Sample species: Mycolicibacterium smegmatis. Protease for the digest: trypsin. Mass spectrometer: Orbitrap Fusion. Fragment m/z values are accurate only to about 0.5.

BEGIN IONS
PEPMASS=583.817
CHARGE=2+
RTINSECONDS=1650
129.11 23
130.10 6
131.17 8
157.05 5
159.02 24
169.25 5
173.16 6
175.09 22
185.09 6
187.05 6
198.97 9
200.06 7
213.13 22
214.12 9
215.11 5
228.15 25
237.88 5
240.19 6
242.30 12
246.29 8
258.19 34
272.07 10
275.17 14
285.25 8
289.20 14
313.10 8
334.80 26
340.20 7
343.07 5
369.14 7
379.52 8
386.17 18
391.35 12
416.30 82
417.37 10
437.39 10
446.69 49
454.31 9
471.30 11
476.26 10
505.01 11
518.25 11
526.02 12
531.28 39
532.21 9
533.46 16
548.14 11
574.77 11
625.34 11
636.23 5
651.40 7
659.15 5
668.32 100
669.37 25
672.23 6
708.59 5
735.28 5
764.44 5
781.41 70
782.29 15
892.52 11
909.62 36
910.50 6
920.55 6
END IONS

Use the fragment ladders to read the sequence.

The neutral mass is 1165.619 Da for the 2+ precursor at m/z 583.817.

Stepping through the y ions from the C-terminus, beginning from water plus a proton (19.018):
y1 175.09: +156.07 = R
y2 246.29: +71.20 = A
y4 416.30: +170.01 = a gap that fits A + V, or G + L/I (order open)
y5 531.28: +114.98 = D
y6 668.32: +137.04 = H
y7 781.41: +113.09 = L/I
y8 909.62: +128.21 = K/Q
From the final y ion to the whole peptide (MH+): 257.01 = a gap that fits A + W, or C(+57.02) + P, or E + K/Q, or R + T (order open)

b ions, from the N-terminus, starting at a proton (1.007):
b2 159.02: +158.01 = a gap that fits A + S, or G + T (order open)
b3 258.19: +99.17 = V
b4 386.17: +127.98 = K/Q
b6 636.23: +250.06 = a gap that fits H + L/I, or S + Y (order open)

Putting the steps together: <gap 158.01>V(K/Q)LHD<gap 170.01>AR. This is not a full sequence. L is written for L/I.

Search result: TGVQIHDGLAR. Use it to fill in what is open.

158.01: TG, 158.069 by calculation
170.01: GL, 170.106 by calculation
Total: 1165.620 Da calculated, 1165.619 Da from the precursor.

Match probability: 0.99
What each peak is:
a2 131.17
y1-H2O 157.05
b2 159.02
y1 175.09
y2-H2O 228.15
b3-H2O 240.19
y2 246.29
b3 258.19
y6 2+ 334.80
b4-NH3 369.14
b4 386.17
y7 2+ 391.35
y4 416.30
y4 M+1 417.37
a5 471.30
y9 2+ 505.01
y5 531.28
y5 M+1 532.21
y10 2+ 533.46
p-H2O 2+ 574.77
b6 636.23
y6-NH3 651.40
y6 668.32
y6 M+1 669.37
y7-NH3 764.44
y7 781.41
y7 M+1 782.29
y8 909.62
y8 M+1 910.50